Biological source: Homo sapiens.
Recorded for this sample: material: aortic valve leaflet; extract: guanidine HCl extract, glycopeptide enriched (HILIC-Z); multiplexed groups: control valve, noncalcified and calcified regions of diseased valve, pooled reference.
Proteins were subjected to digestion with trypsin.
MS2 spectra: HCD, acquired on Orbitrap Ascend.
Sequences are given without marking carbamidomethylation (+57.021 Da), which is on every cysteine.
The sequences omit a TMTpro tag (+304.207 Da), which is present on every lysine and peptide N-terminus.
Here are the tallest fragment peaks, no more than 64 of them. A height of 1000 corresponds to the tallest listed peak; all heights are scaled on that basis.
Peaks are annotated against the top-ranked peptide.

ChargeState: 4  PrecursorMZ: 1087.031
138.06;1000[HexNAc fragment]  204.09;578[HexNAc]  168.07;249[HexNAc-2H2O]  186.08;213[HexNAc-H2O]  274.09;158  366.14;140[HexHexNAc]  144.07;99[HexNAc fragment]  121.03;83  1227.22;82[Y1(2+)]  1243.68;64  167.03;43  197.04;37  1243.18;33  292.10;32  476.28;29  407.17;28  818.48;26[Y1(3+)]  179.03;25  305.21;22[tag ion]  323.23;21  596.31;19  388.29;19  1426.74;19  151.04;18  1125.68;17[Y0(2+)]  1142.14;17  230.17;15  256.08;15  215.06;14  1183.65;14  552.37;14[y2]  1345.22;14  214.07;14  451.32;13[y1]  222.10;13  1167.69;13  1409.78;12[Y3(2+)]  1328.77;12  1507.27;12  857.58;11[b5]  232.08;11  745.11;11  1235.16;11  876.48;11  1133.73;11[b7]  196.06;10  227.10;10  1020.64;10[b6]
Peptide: LLQVVYLHSNNITK with an N-glycan of about 2093 Da, composition not settled, taking the precursor as the M+2 isotope peak
ID confidence: 90%
Precursor neutral mass: 4344.095 Da